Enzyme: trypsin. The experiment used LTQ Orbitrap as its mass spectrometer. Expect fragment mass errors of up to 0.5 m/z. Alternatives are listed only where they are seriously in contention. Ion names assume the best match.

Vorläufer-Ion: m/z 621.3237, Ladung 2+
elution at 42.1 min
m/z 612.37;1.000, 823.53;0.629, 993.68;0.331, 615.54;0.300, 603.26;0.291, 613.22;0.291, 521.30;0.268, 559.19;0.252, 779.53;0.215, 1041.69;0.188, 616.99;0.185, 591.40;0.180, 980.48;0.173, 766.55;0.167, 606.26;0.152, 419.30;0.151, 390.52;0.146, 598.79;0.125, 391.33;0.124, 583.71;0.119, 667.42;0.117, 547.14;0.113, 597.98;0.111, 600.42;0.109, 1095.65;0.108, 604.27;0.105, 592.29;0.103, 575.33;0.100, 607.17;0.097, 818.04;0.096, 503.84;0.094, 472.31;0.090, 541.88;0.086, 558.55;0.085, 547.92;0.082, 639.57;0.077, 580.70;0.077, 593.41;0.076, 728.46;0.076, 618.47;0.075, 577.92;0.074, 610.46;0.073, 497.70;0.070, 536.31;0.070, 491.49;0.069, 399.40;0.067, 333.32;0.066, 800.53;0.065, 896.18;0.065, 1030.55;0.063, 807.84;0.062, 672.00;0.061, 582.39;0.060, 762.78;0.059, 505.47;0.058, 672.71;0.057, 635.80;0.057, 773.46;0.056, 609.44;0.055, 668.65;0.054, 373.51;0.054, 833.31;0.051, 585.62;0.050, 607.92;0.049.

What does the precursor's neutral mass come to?
The value is 1240.633 Da, the product of (m/z − 1.00728) and 2.

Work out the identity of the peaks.
667.42 [y5], 766.55 [y6 +V], 823.53 [y7 +G], 993.68 [y9 +GI], 419.30 [b4], 575.33 [b6 +GV], 980.48 [b9 +YLE], 1095.65 [b10 +D], 612.37 [precursor-H2O²⁺]

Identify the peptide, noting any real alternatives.
FTGIGVYLEDK (very high, 99%)